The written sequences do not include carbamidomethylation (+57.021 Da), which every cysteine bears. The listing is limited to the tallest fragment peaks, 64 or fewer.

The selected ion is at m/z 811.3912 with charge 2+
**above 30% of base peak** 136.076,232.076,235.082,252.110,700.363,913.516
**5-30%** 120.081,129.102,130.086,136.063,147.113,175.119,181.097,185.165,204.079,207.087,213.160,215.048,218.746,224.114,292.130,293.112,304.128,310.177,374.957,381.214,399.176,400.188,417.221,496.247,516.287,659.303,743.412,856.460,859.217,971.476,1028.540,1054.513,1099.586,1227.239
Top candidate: ACYQADGLNLVNQR 0.99
Precursor error: +0.0 ppm; Explained intensity: 46%; Bonds covered: 8 of 13; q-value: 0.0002; Species: Proteus mirabilis; Observed mass: 1620.768 Da
Peak assignments: y1 +R 175.119; y3 +NQ 417.221; y4 +V 516.287; y6 +NL 743.412; y8 +GL 913.516; y9 +D 1028.540; y10 +A 1099.586; b2 +AC 232.076; y3-NH3 400.188; a2 204.079; LV-CO internal 185.165; LV internal 213.160; YQ internal 292.130; immonium Y 136.076

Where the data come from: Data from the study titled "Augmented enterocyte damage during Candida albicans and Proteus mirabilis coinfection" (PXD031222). The study's record names Candida albicans and Proteus mirabilis HI4320. Conditions of this sample: strain: HI4320; medium: KBM cell culture medium; treatment: none (unconditioned medium); time: 5 h. Proteins were cut into peptides with trypsin. These spectra were measured on Q Exactive HF.